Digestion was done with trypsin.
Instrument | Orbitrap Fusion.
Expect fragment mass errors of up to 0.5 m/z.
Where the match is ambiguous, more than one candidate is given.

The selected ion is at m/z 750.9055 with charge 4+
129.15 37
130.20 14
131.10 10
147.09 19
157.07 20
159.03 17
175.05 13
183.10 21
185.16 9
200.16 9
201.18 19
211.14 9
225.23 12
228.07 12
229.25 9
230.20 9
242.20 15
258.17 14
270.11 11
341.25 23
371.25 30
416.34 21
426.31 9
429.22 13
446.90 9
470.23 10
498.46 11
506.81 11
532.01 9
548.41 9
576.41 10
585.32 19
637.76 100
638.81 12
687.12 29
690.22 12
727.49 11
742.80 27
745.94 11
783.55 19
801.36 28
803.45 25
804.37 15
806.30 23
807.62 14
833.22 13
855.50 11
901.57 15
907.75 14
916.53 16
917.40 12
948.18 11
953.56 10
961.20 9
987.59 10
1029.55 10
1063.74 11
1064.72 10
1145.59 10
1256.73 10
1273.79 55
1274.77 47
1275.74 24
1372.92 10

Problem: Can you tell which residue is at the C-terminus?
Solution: Lysine, i.e. K.

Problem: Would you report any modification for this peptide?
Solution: No modification to report.

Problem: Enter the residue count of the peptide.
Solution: 29 residues in total.

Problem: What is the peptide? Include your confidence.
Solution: SSAGTKPATVETGAEIQVPLFINTGDRLK
ID confidence: secure, 99%
Next best: nothing close

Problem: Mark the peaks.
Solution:
y1: 147.09
y3: 416.34
y7: 803.45
y8: 916.53
y9: 1063.74
y11: 1273.79
y11^2: 637.76
y12: 1372.92
y12^2: 687.12
y14^2: 807.62
y16^2: 907.75
b2: 175.05
b9: 801.36
b11: 1029.55
y1-18: 129.15
y2-18: 242.20
y11-17: 1256.73
b2-18: 157.07
b3-18: 228.07
b18-18^2: 855.50
y7 isotope: 804.37
y11 isotope: 1274.77